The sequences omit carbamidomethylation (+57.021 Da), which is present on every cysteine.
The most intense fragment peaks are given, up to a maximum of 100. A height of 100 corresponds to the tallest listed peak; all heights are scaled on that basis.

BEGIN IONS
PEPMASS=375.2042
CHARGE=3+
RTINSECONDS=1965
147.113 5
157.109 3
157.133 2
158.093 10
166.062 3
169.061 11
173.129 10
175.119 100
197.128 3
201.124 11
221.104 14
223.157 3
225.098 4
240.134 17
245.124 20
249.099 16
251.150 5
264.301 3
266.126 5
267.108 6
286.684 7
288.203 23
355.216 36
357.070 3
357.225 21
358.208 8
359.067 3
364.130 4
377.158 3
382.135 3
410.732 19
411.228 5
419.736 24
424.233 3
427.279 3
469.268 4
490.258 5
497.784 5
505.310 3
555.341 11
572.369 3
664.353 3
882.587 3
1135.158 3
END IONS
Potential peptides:
1. EGVEHQLRR 99%
Modifications: none; Monoisotopic mass: 1122.5894 Da; Bond coverage: 6 of 8; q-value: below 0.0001; Protein's organism: Homo sapiens; Observed mass: 1122.591 Da; Residues the ladder does not order: Q6-R8
Peak identities:
* 157.109 = y1-H2O
* 158.093 = y1-NH3
* 169.061 = b2-H2O
* 175.119 = y1
* 249.099 = internal-EH-H2O
* 266.126 = internal-HQ
* 267.108 = internal-EH
* 286.684 = y4++
* 355.216 = y5++
* 410.732 = y6-H2O++
* 411.228 = y6-NH3++
* 419.736 = y6++
* 427.279 = y3-NH3
* 469.268 = y7++
* 497.784 = y8++
* 555.341 = y4-NH3
* 572.369 = y4

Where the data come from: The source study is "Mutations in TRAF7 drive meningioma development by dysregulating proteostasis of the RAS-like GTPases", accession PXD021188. Source organism: Homo sapiens. Tryptic digests of meningeal cells; about 3 µg peptides on an Ultimate 3000 RSLCnano with in-house C18 column and 140 min gradient, coupled to a Q Exactive HF; data-dependent top-16 acquisition, positive mode, HCD. Sample details: material: primary meningeal cells; extract: tryptic digest, total proteome. Enzyme: trypsin. These spectra were measured on Q Exactive HF.